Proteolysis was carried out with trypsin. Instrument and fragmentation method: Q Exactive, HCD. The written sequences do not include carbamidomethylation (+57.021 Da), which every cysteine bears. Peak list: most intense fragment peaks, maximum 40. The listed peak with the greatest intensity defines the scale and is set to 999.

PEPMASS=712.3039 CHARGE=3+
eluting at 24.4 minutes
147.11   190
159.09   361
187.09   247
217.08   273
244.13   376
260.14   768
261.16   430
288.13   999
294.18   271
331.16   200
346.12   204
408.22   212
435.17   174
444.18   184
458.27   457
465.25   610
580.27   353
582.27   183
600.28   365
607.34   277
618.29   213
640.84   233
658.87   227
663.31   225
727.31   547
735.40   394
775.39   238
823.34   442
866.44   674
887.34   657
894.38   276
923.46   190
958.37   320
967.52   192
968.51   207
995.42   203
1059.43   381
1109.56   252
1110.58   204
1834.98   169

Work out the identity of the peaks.
147.11: y(1) | 261.16: y(3) | 408.22: y(4) | 465.25: y(5) | 580.27: y(6) | 727.31: y(7) | 887.34: y(8) | 444.18: y(8)^2 | 958.37: y(9) | 1059.43: y(10) | 288.13: b(2) | 618.29: b(6) | 244.13: y(3)-17 | 663.31: y(7)-64 | 823.34: y(8)-64 | 435.17: y(8)-18^2 | 894.38: y(9)-64 | 600.28: b(6)-18 | 260.14: a(2) | 217.08: int TD | 331.16: int TSAA | 346.12: int TDE | 159.09: imm W

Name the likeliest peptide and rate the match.
1. TWTSAALTDETACM(+15.99)DGFGGK: firm

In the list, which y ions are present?
y1, y3, y4, y5, y6, y7, y8, y9 and y10.